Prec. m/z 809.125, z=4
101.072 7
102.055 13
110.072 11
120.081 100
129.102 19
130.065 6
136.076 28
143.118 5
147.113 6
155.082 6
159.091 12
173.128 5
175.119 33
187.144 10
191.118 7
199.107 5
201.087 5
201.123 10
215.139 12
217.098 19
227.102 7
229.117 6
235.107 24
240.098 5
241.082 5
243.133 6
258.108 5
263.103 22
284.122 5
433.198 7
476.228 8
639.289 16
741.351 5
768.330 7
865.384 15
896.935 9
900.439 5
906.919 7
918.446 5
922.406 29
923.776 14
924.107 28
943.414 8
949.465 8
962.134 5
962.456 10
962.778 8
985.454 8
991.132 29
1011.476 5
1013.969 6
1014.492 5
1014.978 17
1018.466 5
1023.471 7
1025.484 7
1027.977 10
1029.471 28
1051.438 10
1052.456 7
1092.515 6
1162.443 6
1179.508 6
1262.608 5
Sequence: FDSDAASPREEPRAPWIEQEGPEYWDR (99%)
PTMs: none; Molecular formula: C143H201N39O48; Monoisotopic mass: 3232.4486 Da; Species: Homo sapiens; Observed mass: 3232.471 Da
What each peak is: imm Q = 101.072, imm E = 102.055, imm F = 120.081, imm Y = 136.076, internal GP = 155.082, imm W = 159.091, y1 = 175.119, internal EP-CO = 199.107, internal IE-CO = 215.139, internal EP = 227.102, a2 = 235.107, internal EQ-H2O = 240.098, internal IE = 243.133, internal EQ = 258.108, b2 = 263.103, internal EGP = 284.122, y6 2+ = 433.198, y3 = 476.228, y4 = 639.289, y5 = 768.330, y6 = 865.384, b16 2+ = 906.919, y7 = 922.406, y23 3+ = 923.776, y23 3+ iso1 = 924.107, y25 3+ = 991.132, y16 2+ = 1014.978, b18 2+ = 1027.977, y26 3+ = 1029.471, y8 = 1051.438, y9 = 1179.508

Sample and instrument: Sample from Homo sapiens. Conditions of this sample: material: breast tumour tissue (FFPE) spiked with super-SILAC mix. Digestion of the proteins employed trypsin. Precursors were fragmented using HCD.